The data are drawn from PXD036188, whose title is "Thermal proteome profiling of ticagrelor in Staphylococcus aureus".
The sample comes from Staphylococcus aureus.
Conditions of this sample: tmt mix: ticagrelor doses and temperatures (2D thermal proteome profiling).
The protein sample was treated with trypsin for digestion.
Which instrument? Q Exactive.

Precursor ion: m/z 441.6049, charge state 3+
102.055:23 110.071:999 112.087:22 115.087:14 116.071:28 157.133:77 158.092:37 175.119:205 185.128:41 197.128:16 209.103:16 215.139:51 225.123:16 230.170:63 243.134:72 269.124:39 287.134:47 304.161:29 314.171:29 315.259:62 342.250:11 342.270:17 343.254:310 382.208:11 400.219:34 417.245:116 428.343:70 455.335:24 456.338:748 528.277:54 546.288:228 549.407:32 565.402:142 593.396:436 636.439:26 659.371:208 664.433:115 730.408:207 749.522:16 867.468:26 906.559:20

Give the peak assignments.
- y1, 175.119
- y2, 304.161
- y3, 417.245
- y4, 546.288
- y5, 659.371
- y6, 730.408
- y7, 867.468
- b1, 343.254
- b2, 456.338
- b3, 593.396
- b4, 664.433
- b6, 906.559
- y1-NH3, 158.092
- y2-NH3, 287.134
- y3-NH3, 400.219
- y4-H2O, 528.277
- a1, 315.259
- a2, 428.343
- a3, 565.402
- a4, 636.439
- internal AI-CO, 157.133
- internal AI, 185.128
- internal HA, 209.103
- internal IE-CO, 215.139
- internal IE-H2O, 225.123
- internal IE, 243.134
- internal AIE, 314.171
- immonium E, 102.055
- immonium H, 110.071
- immonium R-NH3, 112.087
- cleaved tag, 230.170

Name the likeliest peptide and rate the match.
(tmt)-LLHAIELER
Confidence: 99%